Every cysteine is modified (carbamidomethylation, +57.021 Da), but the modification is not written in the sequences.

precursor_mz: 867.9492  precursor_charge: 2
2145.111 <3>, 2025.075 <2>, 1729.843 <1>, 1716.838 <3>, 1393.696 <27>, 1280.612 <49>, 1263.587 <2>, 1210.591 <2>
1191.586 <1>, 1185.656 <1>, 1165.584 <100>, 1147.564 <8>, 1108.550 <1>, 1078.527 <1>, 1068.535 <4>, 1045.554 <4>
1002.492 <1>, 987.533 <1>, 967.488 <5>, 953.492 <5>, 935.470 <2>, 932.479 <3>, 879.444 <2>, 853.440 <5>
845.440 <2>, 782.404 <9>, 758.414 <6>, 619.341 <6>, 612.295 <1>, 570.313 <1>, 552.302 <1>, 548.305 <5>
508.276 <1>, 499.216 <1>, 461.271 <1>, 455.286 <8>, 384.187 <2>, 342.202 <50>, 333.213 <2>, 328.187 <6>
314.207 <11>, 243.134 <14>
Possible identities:
* [+27.9949]-TLVLDPTNAYASQSVK (fairly confident, 85%)
Chemical formula: C76H123N19O27; Precursor error: +0.2 ppm; Share of listed intensity explained: 89%; Backbone bonds with an ion: 12 of 15; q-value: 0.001; Neutral mass: 1733.884 Da
Peaks accounted for: b2 243.134 | a3 314.207 | internal VLD 328.187 | y3 333.213 | b3 342.202 | internal PTNA 384.187 | b4 455.286 | y4 461.271 | y5 548.305 | b5-H2O 552.302 | b5 570.313 | y6 619.341 | y7 782.404 | y8 853.440 | b9 953.492 | y9 967.488 | y10 1068.535 | y11-H2O 1147.564 | y11 1165.584 | y12-NH3 1263.587 | y12 1280.612 | y13 1393.696

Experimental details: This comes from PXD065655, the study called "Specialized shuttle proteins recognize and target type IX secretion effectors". The sample material stems from Flavobacterium johnsoniae. Conditions of this sample: strain: CJ1827 (streptomycin-resistant derivative of ATCC 17061); material: cell lysate; medium: Casitone Yeast Extract (CYE); extract: anti-GFP co-immunoprecipitation after DSSO cross-linking. The proteins were cleaved with trypsin. Data were collected on Q Exactive Plus. Where isotope peaks gave a fragment's charge, it was converted to its singly charged m/z.